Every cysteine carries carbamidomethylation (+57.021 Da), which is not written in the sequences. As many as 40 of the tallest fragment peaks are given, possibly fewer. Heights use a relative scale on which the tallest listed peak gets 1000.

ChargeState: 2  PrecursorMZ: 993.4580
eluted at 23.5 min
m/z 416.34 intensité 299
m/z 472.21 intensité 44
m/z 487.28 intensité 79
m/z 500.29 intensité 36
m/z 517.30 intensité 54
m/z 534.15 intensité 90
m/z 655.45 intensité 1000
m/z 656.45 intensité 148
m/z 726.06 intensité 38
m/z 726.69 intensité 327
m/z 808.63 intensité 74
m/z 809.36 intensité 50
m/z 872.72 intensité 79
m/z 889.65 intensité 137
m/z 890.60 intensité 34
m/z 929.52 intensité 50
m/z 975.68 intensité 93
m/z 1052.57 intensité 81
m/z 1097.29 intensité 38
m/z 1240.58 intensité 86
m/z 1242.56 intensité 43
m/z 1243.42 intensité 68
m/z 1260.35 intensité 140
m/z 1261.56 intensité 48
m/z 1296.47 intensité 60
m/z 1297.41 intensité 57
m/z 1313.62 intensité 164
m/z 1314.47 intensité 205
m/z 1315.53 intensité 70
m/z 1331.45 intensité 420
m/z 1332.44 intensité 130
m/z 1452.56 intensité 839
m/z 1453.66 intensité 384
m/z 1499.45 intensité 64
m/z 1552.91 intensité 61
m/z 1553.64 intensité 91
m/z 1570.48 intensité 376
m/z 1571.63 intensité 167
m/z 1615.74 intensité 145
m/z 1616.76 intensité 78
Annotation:
416.34 → y4
487.28 → y5 +A
655.45 → y7 +PA
889.65 → y9 +YA
1052.57 → y10 +Y
1240.58 → y12 +ST
1452.56 → y14 +PD
1615.74 → y15 +Y
808.63 → y15(2+)
534.15 → b5
1097.29 → b10
1260.35 → b11 +Y
1331.45 → b12 +A
1499.45 → b14 +PA
1570.48 → b15 +A
517.30 → b5-NH3
1242.56 → b11-H2O
1243.42 → b11-NH3
1313.62 → b12-H2O
1314.47 → b12-NH3
1553.64 → b15-NH3
726.69 → y14(2+) or y8
656.45 → y7 iso1
890.60 → y9 iso1
1315.53 → b12-NH3 iso1
1332.44 → b12 iso1
1453.66 → y14 iso1
1571.63 → b15 iso1
1616.76 → y15 iso1
Top hit: NGAQYPDSTYYAPAAPGSR, probability 0.99
Elemental formula: C87H124N24O30
Monoisotopic mass: 1984.8915 Da
Precursor error: +5.0 ppm
Matched intensity: 90%
Cleavages seen: 9 of 18
Protein's organism: Anaerotignum neopropionicum
Measured neutral mass: 1984.901 Da
Residues the ladder does not order: N1-Q4, P6-D7, S8-T9, P13-A14, P16-R19

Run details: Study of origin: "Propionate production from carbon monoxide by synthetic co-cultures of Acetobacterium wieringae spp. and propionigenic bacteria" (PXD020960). Species in the dataset: Acetobacterium wieringae and Anaerotignum neopropionicum DSM 3847. Conditions of this sample: strain: Acetobacterium wieringae strain JM + Anaerotignum neopropionicum DSM 3847; material: cell pellet; treatment: carbon monoxide with 20 mM acetate; medium: basal medium with 1 mM formate, 0.1 g/L yeast extract, 20 mM acetate, CO/N2/CO2 (50:30:20) headspace; time: day 15; extract: SDS lysate, in-gel trypsin digest; fraction: gel slice 2. Enzyme used for proteolysis: trypsin. Setup: LTQ Orbitrap, CID. Expect fragment mass errors of up to 0.5 m/z.